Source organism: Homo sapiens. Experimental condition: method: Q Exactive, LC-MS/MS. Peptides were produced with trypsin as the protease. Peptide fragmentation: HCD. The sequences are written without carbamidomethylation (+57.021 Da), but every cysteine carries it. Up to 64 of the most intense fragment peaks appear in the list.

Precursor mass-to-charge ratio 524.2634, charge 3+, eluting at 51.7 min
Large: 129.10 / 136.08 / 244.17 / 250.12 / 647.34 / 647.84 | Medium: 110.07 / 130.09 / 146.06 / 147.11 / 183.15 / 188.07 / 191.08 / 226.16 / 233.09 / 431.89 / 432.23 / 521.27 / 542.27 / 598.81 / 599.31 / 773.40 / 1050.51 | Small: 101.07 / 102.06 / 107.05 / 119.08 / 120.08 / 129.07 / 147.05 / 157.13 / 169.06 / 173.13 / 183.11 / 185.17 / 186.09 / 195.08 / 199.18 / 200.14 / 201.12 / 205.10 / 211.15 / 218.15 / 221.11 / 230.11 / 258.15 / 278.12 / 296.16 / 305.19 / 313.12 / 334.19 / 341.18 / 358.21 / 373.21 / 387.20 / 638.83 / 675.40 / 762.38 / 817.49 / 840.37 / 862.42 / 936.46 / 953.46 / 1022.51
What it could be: {"NYPLYRQDYNPK": "high"}
Mods: none; Molecular formula: C72H103N19O21; Matched intensity: 71%; Bonds covered: 7 of 11; Source protein: Cordon-bleu protein-like 1 (COBLL1, Q53SF7); Location: 703-714; Residues whose order the peaks leave open: N1-Y2, Y5-D8
Peak identities: 101.07 -> imm Q; 129.10 -> y1-H2O; 130.09 -> y1-NH3; 136.08 -> imm Y; 147.11 -> y1; 183.15 -> internal-PL-CO; 211.15 -> internal-PL; 226.16 -> y2-H2O; 244.17 -> y2; 250.12 -> a2; 278.12 -> b2; 341.18 -> y3-NH3; 358.21 -> y3; 431.89 -> y10+++; 432.23 -> y10+++ isotope; 521.27 -> y4; 542.27 -> y8++; 598.81 -> y9++; 599.31 -> y9++ isotope; 638.83 -> y10-NH3++; 647.34 -> y10++; 647.84 -> y10++ isotope; 773.40 -> internal-PLYRQD; 1022.51 -> a8; 1050.51 -> b8